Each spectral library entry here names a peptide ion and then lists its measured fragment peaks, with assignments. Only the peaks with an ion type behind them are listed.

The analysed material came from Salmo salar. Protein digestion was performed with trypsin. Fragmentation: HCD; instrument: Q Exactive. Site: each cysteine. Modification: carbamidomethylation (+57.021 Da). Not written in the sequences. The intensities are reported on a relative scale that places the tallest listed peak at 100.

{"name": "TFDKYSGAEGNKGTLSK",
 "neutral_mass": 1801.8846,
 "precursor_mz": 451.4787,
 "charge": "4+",
 "mz": [129.066, 129.103, 130.087, 136.076, 145.061, 147.113, 159.077, 201.088, 216.099, 216.135, 221.129, 234.145, 235.109, 244.130, 263.104, 347.230, 379.201, 402.732, 407.196, 448.277, 458.245, 487.291, 505.301, 531.284, 574.799, 633.396, 647.819, 656.331, 787.436, 804.461, 933.499, 1061.567],
 "intensity": [2, 100, 17, 30, 6, 18, 2, 2, 5, 8, 57, 25, 2, 9, 3, 6, 4, 5, 2, 2, 5, 2, 17, 9, 13, 4, 5, 7, 2, 12, 5, 5],
 "assignment": ["int GA", "y1-18", "y1-17", "imm(Y)", "int SG", "y1", "int GT", "int AE", "int SGA", "y2-18", "a2", "y2", "int FD-28", "int DK", "int FD", "y3", "int KYS", "y8^2+", "int DKY", "y4", "y9-18^2+", "y5-18", "y5", "y11^2+", "y12^2+", "y6", "y13-17^2+", "y13^2+", "y8-17", "y8", "y9", "y11"]}
Posterior probability: 99%

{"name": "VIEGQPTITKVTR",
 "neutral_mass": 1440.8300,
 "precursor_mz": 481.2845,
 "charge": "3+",
 "mz": [101.072, 101.108, 102.055, 175.118, 185.165, 186.087, 215.138, 243.134, 458.286, 503.329, 604.375, 717.460, 915.560],
 "intensity": [35, 6, 23, 32, 100, 25, 8, 10, 55, 7, 39, 9, 90],
 "assignment": ["imm(Q)", "imm(K)", "imm(E)", "y1", "a2", "int GQ", "int TI", "int IE", "y8^2+", "y4", "y5", "y6", "y8"]}
Posterior probability: 99%